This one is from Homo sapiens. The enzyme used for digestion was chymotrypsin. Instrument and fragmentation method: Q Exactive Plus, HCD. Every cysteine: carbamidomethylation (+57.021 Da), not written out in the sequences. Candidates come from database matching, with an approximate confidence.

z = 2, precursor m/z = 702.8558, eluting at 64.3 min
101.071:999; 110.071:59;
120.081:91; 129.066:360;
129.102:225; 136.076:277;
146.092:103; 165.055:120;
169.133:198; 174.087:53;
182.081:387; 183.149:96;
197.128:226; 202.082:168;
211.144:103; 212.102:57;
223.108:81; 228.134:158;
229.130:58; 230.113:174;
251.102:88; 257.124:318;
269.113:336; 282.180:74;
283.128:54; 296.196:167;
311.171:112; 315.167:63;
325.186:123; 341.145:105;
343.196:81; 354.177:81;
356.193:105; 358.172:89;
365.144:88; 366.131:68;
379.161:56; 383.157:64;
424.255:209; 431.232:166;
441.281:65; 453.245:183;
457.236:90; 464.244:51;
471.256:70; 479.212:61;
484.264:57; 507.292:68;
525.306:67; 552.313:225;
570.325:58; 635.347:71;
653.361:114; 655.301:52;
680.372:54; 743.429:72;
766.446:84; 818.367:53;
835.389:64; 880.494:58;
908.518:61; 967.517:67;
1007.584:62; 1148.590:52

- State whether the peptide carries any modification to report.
  The answer is no.

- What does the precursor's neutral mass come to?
  1403.697 Da, found by subtracting 1.00728 from the m/z and multiplying the difference by 2.

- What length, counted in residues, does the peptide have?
  Residues: 13.

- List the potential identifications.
  GAQPVVQTQLNSY
Posterior probability: 99%
Also possible: none

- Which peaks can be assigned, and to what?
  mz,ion
101.071,a2
129.066,b2
136.076,immonium Y
169.133,int(PV-CO)
174.087,int(NS-CO)
182.081,y1
197.128,int(PV)
202.082,int(NS)
212.102,int(QT-H2O)
228.134,int(VQ)
229.130,a3
230.113,int(QT)
251.102,y2-H2O
257.124,b3
269.113,y2
296.196,int(PVV)
315.167,int(LNS)
325.186,int(QPV)
343.196,int(TQL)
354.177,b4
356.193,int(QLN)
358.172,int(QTQ)
365.144,y3-H2O
366.131,y3-NH3
383.157,y3
424.255,int(QPVV)
453.245,b5
457.236,int(VQTQ)
471.256,int(QTQL)
479.212,y4-NH3
525.306,int(PVVQT)
552.313,b6
653.361,int(PVVQTQ)
680.372,b7
835.389,y7-H2O
1148.590,y10

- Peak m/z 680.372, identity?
  The peak at m/z 680.372 is b7: the first 7 residues (GAQPVVQ), charge 1+.